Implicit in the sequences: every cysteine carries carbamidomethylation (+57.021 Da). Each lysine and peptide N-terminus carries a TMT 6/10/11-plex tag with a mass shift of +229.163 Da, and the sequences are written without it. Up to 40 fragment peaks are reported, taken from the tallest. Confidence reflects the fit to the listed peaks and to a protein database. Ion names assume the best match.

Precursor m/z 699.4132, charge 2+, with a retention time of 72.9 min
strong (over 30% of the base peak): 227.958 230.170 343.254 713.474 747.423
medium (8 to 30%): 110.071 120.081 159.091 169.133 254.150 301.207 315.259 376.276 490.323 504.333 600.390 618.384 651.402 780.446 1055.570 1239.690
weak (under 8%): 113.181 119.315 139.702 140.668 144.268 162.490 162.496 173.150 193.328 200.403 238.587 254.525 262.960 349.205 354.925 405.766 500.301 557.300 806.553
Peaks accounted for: 376.28 y1 | 504.33 y2 | 651.40 y3 | 780.45 y4 | 1055.57 y6 | 343.25 b1 | 490.32 b2 | 618.38 b3 | 747.42 b4 | 315.26 a1 | 120.08 imm. F | 230.17 intact tag
Hits:
1. IFQEFQK, 99%
Modifications: only the fixed ones
Molecular formula: C61[13C]8H106N12[15N]2O16
Theoretical neutral mass: 1396.8120 Da
Precursor error: -0.1 ppm
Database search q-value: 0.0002
Protein's organism: Drosophila melanogaster
Precursor neutral mass: 1396.812 Da
Residues whose order the peaks leave open: none

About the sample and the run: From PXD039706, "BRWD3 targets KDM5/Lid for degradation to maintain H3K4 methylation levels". Sample origin: Drosophila melanogaster. Conditions of this sample: material: embryos; time: 18-24 h after egg laying; extract: anti-HA immunoprecipitation; mixed conditions: BRWD3-HA IP and Oregon-R control IP, 3 replicates each. The digestion used trypsin. Setup: Orbitrap Fusion, HCD.